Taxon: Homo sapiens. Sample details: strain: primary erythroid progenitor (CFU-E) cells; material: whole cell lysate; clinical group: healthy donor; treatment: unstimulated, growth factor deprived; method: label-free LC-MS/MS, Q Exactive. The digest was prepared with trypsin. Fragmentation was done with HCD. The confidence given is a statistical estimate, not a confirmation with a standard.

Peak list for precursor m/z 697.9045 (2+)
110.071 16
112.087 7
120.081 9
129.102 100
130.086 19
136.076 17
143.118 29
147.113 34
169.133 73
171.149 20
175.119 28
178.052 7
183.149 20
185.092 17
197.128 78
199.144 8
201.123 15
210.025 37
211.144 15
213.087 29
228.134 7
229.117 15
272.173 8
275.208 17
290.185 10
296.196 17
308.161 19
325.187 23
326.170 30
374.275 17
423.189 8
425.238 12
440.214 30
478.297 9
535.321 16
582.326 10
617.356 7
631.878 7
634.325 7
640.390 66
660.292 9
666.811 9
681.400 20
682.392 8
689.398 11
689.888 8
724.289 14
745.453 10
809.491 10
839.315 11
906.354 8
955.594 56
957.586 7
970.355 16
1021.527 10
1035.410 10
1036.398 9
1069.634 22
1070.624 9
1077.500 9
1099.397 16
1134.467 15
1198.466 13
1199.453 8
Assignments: {"y1-H2O": 129.10, "y11(2+)": 640.39, "y8": 955.59, "y1": 147.11, "b3": 326.17, "b4": 440.21, "b2": 213.09, "PLN internal": 325.19, "y9": 1069.63, "y1-NH3": 130.09, "b3-H2O": 308.16, "a2": 185.09, "y2": 275.21, "y3": 374.28, "y9(2+)": 535.32, "parent-NH3(2+)": 689.40, "y6": 745.45, "PIKQD internal": 582.33, "b9": 1021.53, "y8(2+)": 478.30, "b4-NH3": 423.19, "y11-NH3(2+)": 631.88, "y5": 617.36}
Best match: DPLNPIKQDVKK, probability 0.99
Modifications: none | Molecular formula: C62H107N17O19 | Calculated monoisotopic mass: 1393.7929 Da | Mass error: +1.1 ppm | Bonds covered: 9 of 11 | Neutral mass: 1393.794 Da